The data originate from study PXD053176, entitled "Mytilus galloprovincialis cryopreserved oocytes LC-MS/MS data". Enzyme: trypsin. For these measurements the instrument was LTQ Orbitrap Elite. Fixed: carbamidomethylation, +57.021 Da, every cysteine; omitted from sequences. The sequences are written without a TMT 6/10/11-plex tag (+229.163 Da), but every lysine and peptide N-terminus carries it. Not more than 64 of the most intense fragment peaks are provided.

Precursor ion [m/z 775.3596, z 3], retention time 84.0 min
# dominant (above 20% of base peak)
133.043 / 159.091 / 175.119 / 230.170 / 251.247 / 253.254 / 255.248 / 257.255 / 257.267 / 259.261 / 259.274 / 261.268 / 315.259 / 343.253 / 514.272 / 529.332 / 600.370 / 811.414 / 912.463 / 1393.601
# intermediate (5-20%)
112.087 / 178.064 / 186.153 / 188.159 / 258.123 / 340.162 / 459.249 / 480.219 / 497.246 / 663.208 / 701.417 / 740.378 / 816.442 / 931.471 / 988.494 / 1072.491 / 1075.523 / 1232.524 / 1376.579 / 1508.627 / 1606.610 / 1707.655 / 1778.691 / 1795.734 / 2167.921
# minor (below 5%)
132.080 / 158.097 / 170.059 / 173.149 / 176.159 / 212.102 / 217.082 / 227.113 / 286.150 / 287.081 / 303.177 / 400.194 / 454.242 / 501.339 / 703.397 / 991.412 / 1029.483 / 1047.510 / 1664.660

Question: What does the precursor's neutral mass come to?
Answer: From (m/z − 1.00728) × 3 we get 2323.057 Da.

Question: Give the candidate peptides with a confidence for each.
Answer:
1. IWATDDGSCCTASRPNQR (0.99)

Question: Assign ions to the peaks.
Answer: 175.119 = y1 | 303.177 = y2 | 514.272 = y4 | 1393.601 = y12 | 1508.627 = y13 | 1795.734 = y16 | 991.412 = y17^2 | 343.253 = b1 | 529.332 = b2 | 600.370 = b3 | 701.417 = b4 | 816.442 = b5 | 931.471 = b6 | 988.494 = b7 | 1075.523 = b8 | 286.150 = y2-17 | 400.194 = y3-17 | 497.246 = y4-17 | 740.378 = y6-17 | 811.414 = y7-17 | 912.463 = y8-17 | 1072.491 = y9-17 | 1232.524 = y10-17 | 1376.579 = y12-17 | 315.259 = a1 | 501.339 = a2 | 212.102 = internal PN | 217.082 = internal TD | 258.123 = internal WA | 340.162 = internal PNQ | 112.087 = Imm-R-17 | 133.043 = Imm-C(cam) | 159.091 = Imm-W | 230.170 = intact tag

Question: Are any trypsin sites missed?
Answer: None.

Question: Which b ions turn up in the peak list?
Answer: b1, b2, b3, b4, b5, b6, b7 and b8.

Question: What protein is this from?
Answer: Uncharacterized protein (MGAL_10B068436, A0A8B6HIH3), residues 641 to 658; number of other genes with the same peptide: 1.

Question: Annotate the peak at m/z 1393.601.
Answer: The peak at m/z 1393.601 is y12: the last 12 residues (GSCCTASRPNQR), charge 1+.